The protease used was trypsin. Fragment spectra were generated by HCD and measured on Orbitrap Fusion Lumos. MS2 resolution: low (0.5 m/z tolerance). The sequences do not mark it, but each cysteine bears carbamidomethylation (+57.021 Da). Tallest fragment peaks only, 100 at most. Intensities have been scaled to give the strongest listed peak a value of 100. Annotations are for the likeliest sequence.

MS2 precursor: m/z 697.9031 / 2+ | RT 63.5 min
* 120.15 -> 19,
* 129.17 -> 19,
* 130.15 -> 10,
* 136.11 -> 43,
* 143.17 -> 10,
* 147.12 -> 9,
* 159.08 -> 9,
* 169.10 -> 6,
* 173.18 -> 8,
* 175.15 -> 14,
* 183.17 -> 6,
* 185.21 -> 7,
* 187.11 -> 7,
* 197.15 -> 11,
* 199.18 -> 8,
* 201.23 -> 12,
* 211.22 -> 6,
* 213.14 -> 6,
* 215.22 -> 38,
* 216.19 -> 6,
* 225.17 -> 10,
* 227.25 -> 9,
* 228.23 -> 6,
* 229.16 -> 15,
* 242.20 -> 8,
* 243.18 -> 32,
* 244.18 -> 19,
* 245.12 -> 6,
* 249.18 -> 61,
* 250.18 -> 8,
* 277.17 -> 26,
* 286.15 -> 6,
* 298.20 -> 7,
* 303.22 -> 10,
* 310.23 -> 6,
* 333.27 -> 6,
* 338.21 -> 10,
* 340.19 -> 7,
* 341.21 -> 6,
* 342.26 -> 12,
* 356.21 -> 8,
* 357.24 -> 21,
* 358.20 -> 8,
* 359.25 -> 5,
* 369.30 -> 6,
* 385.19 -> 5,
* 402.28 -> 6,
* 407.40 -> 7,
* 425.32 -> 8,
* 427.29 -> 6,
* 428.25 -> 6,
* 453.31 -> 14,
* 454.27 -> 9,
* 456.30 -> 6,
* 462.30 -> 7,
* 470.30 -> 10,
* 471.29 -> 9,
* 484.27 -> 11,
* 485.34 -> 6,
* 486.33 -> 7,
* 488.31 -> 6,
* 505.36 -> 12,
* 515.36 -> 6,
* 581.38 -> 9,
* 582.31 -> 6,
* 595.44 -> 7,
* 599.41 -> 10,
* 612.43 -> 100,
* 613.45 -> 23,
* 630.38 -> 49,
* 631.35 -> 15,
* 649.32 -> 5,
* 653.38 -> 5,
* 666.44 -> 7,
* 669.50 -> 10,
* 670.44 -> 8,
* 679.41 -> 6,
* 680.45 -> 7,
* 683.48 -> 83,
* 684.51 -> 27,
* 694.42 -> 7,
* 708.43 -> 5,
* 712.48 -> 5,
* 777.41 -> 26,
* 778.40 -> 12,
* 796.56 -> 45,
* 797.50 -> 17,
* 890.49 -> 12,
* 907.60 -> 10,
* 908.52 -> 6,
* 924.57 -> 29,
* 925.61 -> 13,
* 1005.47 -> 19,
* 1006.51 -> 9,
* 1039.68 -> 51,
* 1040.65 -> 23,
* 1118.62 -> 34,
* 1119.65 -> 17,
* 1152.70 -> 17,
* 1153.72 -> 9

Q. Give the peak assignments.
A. y1 = 175.15, a2 = 215.22, b2-H2O = 225.17, b2 = 243.18, y2-NH3 = 286.15, y2 = 303.22, b3-H2O = 338.21, y6++ = 342.26, b3 = 356.21, y3-NH3 = 385.19, y3 = 402.28, b4-H2O = 453.31, b4 = 471.29, y4 = 515.36, b5-H2O = 581.38, y5-NH3 = 595.44, b5 = 599.41, y5 = 612.43, y5 isotope = 613.45, y6-NH3 = 666.44, y6 = 683.48, y6 isotope = 684.51, b6-H2O = 694.42, b6 = 712.48, y7 = 796.56, y7 isotope = 797.50, y8-NH3 = 907.60, y8-NH3 isotope = 908.52, y8 = 924.57, y8 isotope = 925.61, y9 = 1039.68, y9 isotope = 1040.65, y10 = 1152.70, y10 isotope = 1153.72

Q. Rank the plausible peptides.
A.
1. ELLDQLAPLVQR 0.99

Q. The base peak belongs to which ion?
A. m/z 612.43: y5, the last 5 residues (PLVQR), charge 1+.

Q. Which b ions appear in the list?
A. b2, b3, b4, b5 and b6.